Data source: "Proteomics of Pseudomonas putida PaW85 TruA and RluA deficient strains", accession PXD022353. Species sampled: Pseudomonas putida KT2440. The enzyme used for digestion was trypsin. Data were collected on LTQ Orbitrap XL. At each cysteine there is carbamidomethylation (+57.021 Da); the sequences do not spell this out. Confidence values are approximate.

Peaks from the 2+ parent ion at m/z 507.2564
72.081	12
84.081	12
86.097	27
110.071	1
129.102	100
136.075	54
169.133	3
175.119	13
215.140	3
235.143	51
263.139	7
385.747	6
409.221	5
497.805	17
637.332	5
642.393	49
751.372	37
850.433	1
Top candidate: YVNEVAYR (99%)
Modifications: none
Elemental formula: C46H68N12O14
Theoretical neutral mass: 1012.4978 Da
Intensity explained: 46%
Cleavages seen: 5 of 7
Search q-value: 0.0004
Species: Pseudomonas putida
Residues the ladder does not order: E4-V5, A6-Y7
Ion assignments: 175.119 y1 +R; 409.221 y3 +AY; 637.332 y5 +EV; 751.372 y6 +N; 850.433 y7 +V; 263.139 b2 +YV; 235.143 a2; 72.081 Imm-V; 136.075 Imm-Y